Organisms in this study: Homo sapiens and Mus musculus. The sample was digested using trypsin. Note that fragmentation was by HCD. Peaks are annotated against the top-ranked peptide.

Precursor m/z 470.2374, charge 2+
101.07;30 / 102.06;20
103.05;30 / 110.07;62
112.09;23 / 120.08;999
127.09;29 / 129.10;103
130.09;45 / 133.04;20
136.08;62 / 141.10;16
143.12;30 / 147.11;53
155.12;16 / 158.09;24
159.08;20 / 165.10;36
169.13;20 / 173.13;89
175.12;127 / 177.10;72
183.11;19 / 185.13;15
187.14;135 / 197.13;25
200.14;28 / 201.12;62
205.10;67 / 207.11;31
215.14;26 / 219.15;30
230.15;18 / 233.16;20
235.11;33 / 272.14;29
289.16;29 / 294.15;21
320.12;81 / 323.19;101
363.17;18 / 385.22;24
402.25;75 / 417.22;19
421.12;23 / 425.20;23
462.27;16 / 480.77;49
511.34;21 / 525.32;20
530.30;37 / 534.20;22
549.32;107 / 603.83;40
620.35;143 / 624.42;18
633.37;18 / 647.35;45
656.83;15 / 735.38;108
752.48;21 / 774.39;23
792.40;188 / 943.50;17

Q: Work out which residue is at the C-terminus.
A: That is arginine (R).

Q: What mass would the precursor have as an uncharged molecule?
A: Taking the proton mass 1.00728 off the m/z and then multiplying by 2 gives 938.460 Da.

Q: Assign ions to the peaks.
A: 175.12 y1 +R, 289.16 y2 +N, 402.25 y3 +L, 549.32 y4 +F, 620.35 y5 +A, 735.38 y6 +N[+0.9840], 792.40 y7 +G, 205.10 b2 +FG, 320.12 b3 +N[+0.9840], 158.09 y1-17, 272.14 y2-17, 385.22 y3-17, 177.10 a2, 112.09 immonium R-17, 120.08 immonium F

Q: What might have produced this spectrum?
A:
1. FGN[+0.9840]AFLNR, very high

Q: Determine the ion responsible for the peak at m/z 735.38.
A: The peak at m/z 735.38 is y6: the last 6 residues (NAFLNR), charge 1+.